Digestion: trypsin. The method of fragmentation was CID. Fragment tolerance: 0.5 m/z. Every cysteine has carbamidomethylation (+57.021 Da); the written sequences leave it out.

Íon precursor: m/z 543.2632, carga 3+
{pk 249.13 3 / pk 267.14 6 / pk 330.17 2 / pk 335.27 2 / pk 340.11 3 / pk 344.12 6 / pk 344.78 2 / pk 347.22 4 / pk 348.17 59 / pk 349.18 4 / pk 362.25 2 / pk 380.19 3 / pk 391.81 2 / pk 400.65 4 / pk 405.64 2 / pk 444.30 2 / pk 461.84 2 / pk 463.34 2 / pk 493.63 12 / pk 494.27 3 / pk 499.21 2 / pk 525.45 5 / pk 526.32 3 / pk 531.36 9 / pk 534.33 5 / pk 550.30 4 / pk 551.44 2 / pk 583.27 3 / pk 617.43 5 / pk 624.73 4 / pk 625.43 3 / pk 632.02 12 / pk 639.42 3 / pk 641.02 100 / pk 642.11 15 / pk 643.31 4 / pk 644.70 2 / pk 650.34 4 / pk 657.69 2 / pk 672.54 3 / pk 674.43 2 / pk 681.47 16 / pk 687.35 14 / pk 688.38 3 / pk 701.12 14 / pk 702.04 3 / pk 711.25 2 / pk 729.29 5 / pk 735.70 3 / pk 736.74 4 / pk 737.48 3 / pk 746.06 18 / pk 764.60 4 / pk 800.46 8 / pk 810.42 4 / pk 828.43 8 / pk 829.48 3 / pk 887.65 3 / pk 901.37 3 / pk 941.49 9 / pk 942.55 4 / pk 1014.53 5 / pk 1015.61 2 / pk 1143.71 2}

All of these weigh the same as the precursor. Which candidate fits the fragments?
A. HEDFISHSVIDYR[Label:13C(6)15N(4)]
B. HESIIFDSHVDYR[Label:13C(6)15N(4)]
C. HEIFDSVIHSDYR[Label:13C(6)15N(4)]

Pick C, HEIFDSVIHSDYR[Label:13C(6)15N(4)].

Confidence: 99%
Annotated peaks: 348.17: y2+, 550.30: y4+, 687.35: y5+, 800.46: y6+, 493.63: y8++, 681.47: y11++, 746.06: y12++, 267.14: b2+, 380.19: b3+, 729.29: b6+, 828.43: b7+, 941.49: b8+, 583.27: b10++, 641.02: b11++, 330.17: y2-H2O+, 249.13: b2-H2O+, 362.25: b3-H2O+, 810.42: b7-H2O+, 632.02: b11-H2O++, 688.38: y5+ isotope, 829.48: b7+ isotope, 942.55: b8+ isotope